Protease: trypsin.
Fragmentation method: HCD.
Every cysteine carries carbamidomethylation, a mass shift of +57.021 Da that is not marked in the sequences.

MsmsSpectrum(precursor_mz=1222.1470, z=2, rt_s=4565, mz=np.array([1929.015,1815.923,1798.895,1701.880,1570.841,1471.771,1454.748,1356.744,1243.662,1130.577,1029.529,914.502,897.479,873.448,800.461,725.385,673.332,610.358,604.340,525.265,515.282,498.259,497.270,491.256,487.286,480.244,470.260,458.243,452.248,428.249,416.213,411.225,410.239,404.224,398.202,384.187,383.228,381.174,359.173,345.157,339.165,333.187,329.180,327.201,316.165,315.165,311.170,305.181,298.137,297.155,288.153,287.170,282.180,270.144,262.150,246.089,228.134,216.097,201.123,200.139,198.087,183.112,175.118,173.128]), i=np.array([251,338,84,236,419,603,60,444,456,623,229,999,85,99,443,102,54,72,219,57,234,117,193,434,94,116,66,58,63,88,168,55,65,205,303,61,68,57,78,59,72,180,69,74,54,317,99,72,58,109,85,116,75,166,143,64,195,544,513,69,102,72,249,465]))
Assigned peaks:
  175.118 y1 +R
  262.150 y2 +S
  333.187 y3 +A
  404.224 y4 +A
  491.256 y5 +S
  604.340 y6 +L
  800.461 y8 +PV
  914.502 y9 +N
  1029.529 y10 +D
  1130.577 y11 +T
  1243.662 y12 +L
  1356.744 y13 +L
  1471.771 y14 +D
  1570.841 y15 +V
  1701.880 y16 +M
  1815.923 y17 +N
  1929.015 y18 +L
  201.123 b2 +SL
  288.153 b3 +S
  416.213 b4 +Q
  515.282 b5 +V
  873.448 b8 +LNM
  316.165 y3-NH3
  897.479 y9-NH3
  1454.748 y14-NH3
  1798.895 y17-NH3
  183.112 b2-H2O
  270.144 b3-H2O
  398.202 b4-H2O
  497.270 b5-H2O
  498.259 b5-NH3
  610.358 b6-H2O
  725.385 b7-NH3
  173.128 a2
  487.286 a5
  198.087 internal-SQ-H2O
  200.139 internal-QV-CO
  216.097 internal-SQ
  228.134 internal-QV
  246.089 internal-NM
  297.155 internal-SQV-H2O
  311.170 internal-NPV
  315.165 internal-SQV
  327.201 internal-VLN
  329.180 internal-LSQ
  345.157 internal-NMV
  359.173 internal-LNM
  428.249 internal-LSQV
  458.243 internal-VLNM
Interpretation: SLSQVLNMVDLLTDNPVLSAASR
Estimated confidence: high
Competing matches: none in contention
Molecular formula: C104H179N29O36S
Cleavages seen: 20 of 22
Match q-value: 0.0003
Residues the ladder does not order: S1-L2, P16-V17